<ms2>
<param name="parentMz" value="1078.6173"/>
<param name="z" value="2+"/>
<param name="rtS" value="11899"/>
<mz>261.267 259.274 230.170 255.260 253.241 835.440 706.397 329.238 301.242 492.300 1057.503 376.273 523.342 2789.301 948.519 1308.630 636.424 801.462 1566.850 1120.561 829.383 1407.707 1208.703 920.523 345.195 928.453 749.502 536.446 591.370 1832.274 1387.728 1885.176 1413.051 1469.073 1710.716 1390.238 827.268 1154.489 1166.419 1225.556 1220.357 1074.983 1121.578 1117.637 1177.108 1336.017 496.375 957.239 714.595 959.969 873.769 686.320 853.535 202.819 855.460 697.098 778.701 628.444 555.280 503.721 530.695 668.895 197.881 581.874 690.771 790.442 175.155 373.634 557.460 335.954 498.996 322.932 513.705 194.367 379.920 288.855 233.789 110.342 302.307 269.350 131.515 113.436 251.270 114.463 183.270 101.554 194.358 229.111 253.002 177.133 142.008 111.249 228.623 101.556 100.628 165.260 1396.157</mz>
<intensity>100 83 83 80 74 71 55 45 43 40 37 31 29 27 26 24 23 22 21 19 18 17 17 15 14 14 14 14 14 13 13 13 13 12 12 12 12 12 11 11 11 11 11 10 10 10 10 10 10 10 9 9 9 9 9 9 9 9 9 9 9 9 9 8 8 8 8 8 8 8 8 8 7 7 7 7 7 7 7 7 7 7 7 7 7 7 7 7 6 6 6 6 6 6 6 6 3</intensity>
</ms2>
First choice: (+229.16)-VYVDEIGDTSVIIFK(+229.16)
Confidence in the match: 0.99
Alternative assignments: none close
Mods: a TMT 6/10/11-plex tag on the N-terminus and a TMT 6/10/11-plex tag on K15 | Chemical formula: C95[13C]8H164N18[15N]2O29 | Share of listed intensity explained: 34% | Bond coverage: 12 of 14 | Neutral mass: 2155.220 Da | Residues whose order the peaks leave open: G7-D8, T9-S10
Annotated peaks:
230.170: tag ion
301.242: a1
329.238: b1
376.273: y1
492.300: b2
523.342: y2
591.370: b3
636.424: y3
706.397: b4
749.502: y4
835.440: b5
920.523: a6
948.519: b6
1120.561: b8
1208.703: y9
1308.630: b10
1407.707: b11

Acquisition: Species: Mytilus galloprovincialis. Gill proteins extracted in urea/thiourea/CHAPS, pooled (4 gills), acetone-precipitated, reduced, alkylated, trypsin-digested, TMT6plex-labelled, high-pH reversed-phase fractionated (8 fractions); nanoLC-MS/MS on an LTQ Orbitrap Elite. Sample details: run type: fraction series; material: gills; mixed conditions: control, solvent control (acetone) and TDCPP 10 µg/L at 7 and 28 days; extract: high pH reversed-phase peptide fraction; fraction: fraction 5. Protease used: trypsin. Data were collected on LTQ Orbitrap Elite.